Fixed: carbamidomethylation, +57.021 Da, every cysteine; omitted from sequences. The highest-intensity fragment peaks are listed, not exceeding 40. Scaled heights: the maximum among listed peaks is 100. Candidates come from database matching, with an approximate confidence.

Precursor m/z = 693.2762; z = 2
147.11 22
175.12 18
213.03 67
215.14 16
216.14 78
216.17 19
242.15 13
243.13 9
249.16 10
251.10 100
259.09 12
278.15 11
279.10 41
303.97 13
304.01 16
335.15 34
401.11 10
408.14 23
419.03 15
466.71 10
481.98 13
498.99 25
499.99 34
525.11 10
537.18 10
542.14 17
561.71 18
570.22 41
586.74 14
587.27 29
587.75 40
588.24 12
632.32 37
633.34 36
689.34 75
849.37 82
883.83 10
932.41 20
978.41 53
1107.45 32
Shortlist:
* DYEECGPSICR [99%]
Modifications: only the fixed ones; Chemical formula: C55H84N16O22S2; Calculated monoisotopic mass: 1384.5388 Da; Precursor mass error: -0.7 ppm; Cleavages seen: 7 of 10; From protein: Actin related protein 3B (ACTR3B, F1N6J8)
Interpreted peaks:
a_2: 251.10
y_7: 849.37
y_6: 689.34
y_8: 978.41
b_2: 279.10
y_5: 632.32
y_2: 335.15
y_9: 1107.45
b_3: 408.14
y_1: 175.12
internal EE: 259.09
b_4: 537.18

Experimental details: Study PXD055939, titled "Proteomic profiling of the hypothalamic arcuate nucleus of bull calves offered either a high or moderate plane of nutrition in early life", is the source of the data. In terms of species, the sample is from Bos taurus. Conditions of this sample: material: hypothalamic arcuate nucleus. Enzyme used for proteolysis: trypsin. Precursors were fragmented using HCD; instrument: Q Exactive HF.